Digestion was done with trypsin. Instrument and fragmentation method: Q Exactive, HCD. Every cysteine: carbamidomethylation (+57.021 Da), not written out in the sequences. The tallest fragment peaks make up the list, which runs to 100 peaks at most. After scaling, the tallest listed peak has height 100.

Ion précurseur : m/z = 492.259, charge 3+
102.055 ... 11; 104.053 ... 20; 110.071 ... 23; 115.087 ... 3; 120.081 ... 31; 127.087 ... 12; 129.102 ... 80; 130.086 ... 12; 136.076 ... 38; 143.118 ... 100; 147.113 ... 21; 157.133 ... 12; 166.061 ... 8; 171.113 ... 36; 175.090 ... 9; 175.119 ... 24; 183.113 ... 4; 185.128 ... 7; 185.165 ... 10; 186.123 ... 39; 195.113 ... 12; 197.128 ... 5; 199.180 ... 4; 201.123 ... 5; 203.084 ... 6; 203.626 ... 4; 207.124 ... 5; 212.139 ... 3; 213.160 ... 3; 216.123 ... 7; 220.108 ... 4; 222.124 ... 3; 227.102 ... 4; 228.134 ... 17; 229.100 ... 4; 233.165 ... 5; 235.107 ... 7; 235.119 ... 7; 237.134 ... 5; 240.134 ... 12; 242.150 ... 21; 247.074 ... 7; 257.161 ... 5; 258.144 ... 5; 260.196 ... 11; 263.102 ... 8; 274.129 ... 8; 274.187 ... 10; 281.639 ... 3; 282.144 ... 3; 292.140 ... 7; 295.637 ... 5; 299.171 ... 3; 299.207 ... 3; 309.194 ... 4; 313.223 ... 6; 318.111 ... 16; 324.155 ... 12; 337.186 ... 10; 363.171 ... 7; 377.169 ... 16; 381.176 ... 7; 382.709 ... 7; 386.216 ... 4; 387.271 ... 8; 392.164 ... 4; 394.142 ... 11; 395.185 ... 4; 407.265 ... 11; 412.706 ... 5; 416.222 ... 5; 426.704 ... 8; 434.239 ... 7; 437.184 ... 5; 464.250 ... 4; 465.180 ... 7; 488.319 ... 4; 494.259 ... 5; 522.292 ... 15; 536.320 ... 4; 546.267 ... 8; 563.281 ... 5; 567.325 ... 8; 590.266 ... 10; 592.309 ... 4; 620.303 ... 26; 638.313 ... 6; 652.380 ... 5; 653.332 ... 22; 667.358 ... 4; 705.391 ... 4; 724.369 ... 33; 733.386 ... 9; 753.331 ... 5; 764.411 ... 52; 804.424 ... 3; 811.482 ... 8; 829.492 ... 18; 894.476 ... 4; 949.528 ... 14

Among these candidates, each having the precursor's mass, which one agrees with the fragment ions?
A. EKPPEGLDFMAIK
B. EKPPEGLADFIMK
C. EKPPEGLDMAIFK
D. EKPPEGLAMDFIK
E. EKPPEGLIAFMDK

The peptide is EKPPEGLAMDFIK (D).

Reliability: 99%
Identified fragments: 147.113 y1 | 260.196 y2 | 407.265 y3 | 522.292 y4 | 653.332 y5 | 724.369 y6 | 894.476 y8 | 258.144 b2 | 638.313 b6 | 129.102 y1-H2O | 130.086 y1-NH3 | 240.134 b2-H2O | 337.186 b3-H2O | 434.239 b4-H2O | 563.281 b5-H2O | 282.144 b5-H2O 2+ | 620.303 b6-H2O | 733.386 b7-H2O | 804.424 b8-H2O | 102.055 a1 | 242.150 int. GLA | 318.111 int. AMD | 324.155 int. PPE | 381.176 int. PPEG | 394.142 int. MDF | 465.180 int. AMDF | 494.259 int. PPEGL | 104.053 imm. M | 120.081 imm. F